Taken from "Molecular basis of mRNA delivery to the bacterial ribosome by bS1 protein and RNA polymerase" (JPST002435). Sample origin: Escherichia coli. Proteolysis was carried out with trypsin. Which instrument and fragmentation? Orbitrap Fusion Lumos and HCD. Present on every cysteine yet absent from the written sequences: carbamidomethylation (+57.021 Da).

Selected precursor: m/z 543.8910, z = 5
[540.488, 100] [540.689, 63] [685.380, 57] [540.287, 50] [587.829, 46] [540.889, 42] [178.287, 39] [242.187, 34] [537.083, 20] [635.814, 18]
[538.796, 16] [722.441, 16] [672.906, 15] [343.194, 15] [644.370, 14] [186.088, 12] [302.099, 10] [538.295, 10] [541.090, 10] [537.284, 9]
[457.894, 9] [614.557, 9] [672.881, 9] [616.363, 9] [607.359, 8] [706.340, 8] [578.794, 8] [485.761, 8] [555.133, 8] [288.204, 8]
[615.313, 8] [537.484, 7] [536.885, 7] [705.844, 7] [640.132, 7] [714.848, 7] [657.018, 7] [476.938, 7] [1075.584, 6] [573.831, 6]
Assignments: y2 288.20, y5 685.38, y5++ 343.19, y8++ 485.76, y10++ 578.79, y11++ 635.81, y12+++ 457.89, y13++ 714.85, b2 242.19, b5 607.36, b9 1075.58, b9++ 538.30, b10++ 587.83, b11++ 644.37, b12++ 672.88, y13-H2O++ 705.84, y13-NH3++ 706.34, precursor-H2O^5 540.29, precursor-NH3^5 540.49, NA internal 186.09, ADD internal 302.10, precursor-NH3^5 isotope 540.69, precursor-NH3^5 2nd isotope 540.89, precursor-NH3^5 3rd isotope 541.09
Sequence: LKDLHPELEVIGTNADDAVPHYLR (90%)
Elemental formula: C121H191N33O38; Calculated monoisotopic mass: 2714.4028 Da; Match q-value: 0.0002; Neutral mass: 2714.419 Da; Order not shown by the fragments: L1-K2, D3-H5, P6-E9, A15-D16, D17-V19, P20-Y22, L23-R24